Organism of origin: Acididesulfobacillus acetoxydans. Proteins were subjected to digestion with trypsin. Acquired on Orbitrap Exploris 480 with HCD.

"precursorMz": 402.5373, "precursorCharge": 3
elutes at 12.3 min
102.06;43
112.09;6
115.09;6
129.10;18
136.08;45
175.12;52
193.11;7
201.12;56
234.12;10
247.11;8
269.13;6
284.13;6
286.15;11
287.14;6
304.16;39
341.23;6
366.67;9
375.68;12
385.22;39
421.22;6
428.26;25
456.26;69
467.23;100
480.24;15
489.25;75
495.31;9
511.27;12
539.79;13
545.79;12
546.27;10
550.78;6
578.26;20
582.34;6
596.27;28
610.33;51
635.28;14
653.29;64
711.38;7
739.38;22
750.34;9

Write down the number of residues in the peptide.
Length: 10 residues.

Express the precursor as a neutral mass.
1204.590 Da. Working: subtract the proton mass 1.00728 from the m/z, then multiply by 3.

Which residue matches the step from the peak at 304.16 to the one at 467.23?
Gap 163.07: tyrosine (Y), residue mass 163.06.

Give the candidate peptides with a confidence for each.
DLRAPGEYER (prob. 99%)

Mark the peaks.
175.12 is y1 +R, 304.16 is y2 +E, 467.23 is y3 +Y, 234.12 is y3²⁺, 596.27 is y4 +E, 653.29 is y5 +G, 750.34 is y6 +P, 375.68 is y6²⁺, 489.25 is y8²⁺ +RA, 545.79 is y9²⁺ +L, 385.22 is b3 +DLR, 193.11 is b3²⁺, 456.26 is b4 +A, 610.33 is b6 +PG, 739.38 is b7 +E, 286.15 is y2-H2O, 287.14 is y2-NH3, 578.26 is y4-H2O, 635.28 is y5-H2O, 366.67 is y6-H2O²⁺, 480.24 is y8-H2O²⁺, 201.12 is a2, 428.26 is a4, 582.34 is a6, 711.38 is a7, 284.13 is internal PGE, 341.23 is internal LRA, 102.06 is immonium E, 112.09 is immonium R-NH3, 136.08 is immonium Y

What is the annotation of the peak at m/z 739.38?
The peak at m/z 739.38 is assigned to b7, which represents the first 7 residues (DLRAPGE), charge 1+.

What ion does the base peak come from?
The peak at m/z 467.23 belongs to y3, i.e. the last 3 residues (YER), charge 1+.

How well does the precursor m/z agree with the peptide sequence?
Compared with the calculated m/z (402.5352), the error amounts to +5.3 ppm.